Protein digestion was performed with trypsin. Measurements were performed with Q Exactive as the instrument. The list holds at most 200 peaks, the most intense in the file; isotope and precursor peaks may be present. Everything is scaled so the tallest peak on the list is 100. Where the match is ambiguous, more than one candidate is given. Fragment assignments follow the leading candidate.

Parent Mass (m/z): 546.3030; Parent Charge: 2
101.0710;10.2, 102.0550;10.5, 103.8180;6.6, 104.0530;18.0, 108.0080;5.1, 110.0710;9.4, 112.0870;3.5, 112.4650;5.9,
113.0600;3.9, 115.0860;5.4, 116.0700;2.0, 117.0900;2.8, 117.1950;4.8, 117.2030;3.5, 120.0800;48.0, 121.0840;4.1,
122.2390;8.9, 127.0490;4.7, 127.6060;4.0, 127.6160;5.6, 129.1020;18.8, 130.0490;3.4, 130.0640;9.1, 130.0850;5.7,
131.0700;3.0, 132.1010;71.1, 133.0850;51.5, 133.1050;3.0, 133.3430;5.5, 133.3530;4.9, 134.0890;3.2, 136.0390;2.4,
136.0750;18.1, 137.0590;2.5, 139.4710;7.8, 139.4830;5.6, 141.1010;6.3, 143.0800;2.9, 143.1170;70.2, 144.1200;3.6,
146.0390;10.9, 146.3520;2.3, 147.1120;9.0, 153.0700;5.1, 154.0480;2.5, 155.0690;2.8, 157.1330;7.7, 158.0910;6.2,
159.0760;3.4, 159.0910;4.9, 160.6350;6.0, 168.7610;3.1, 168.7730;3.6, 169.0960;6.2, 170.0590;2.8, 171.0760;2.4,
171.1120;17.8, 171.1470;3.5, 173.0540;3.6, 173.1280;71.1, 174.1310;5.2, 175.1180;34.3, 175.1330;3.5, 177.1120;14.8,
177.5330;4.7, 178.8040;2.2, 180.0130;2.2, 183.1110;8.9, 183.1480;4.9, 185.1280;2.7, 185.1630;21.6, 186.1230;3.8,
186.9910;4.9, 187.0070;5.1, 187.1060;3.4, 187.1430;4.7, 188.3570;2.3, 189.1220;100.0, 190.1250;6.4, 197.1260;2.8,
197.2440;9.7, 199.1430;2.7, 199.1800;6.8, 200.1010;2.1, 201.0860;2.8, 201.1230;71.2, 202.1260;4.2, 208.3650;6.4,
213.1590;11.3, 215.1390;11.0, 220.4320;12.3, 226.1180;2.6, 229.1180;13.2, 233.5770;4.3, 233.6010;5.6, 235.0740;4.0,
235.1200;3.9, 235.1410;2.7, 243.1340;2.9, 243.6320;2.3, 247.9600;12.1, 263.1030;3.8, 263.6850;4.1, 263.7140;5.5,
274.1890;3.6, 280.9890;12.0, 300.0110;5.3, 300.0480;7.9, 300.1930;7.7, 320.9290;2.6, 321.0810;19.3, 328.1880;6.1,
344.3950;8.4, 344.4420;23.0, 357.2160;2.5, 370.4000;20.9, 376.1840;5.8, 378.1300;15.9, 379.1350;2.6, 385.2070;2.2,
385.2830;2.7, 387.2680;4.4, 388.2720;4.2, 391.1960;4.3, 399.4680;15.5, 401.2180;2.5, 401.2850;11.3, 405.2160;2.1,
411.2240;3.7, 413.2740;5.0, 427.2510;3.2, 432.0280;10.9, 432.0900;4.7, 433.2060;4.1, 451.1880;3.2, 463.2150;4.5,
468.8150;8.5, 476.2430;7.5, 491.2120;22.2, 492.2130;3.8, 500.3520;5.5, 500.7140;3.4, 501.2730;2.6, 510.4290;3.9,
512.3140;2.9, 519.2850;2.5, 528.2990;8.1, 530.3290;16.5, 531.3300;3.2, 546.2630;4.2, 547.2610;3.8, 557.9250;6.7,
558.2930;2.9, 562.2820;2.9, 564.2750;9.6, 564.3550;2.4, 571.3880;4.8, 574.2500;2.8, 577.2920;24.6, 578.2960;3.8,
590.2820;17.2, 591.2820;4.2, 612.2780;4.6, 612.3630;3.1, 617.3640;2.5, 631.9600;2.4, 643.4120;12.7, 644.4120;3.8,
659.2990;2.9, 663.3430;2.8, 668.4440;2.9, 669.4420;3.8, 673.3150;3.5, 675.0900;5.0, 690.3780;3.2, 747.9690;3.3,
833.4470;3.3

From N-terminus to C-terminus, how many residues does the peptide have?
Its length is 10 residues.

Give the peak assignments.
y2+ = 189.1220; b2+ = 201.1230; y1+ = 132.1010; a2+ = 173.1280; Imm-F = 120.0800; internal IDFD = 491.2120; y2-H2O+ = 171.1120; internal DFD = 378.1300; b2-H2O+ = 183.1110; b5+ = 528.2990; b3+ = 300.1930; y2+ 13C = 190.1250; internal IDF = 376.1840; a2+ 13C = 174.1310; b4+ = 413.2740; b2+ 13C = 202.1260; Imm-F 13C = 121.0840; internal FDIG = 433.2060; internal IDFD 13C = 492.2130; internal VVID = 427.2510; y1+ 13C = 133.1050; internal DFD 13C = 379.1350

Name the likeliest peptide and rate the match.
TVVIDFDIGL (very strong, 99%)

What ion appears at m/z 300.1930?
The signal at m/z 300.1930 corresponds to b3+, namely the first 3 residues (TVV), charge 1+.

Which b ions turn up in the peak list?
b2, b3, b4 and b5.

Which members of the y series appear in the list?
y1 and y2.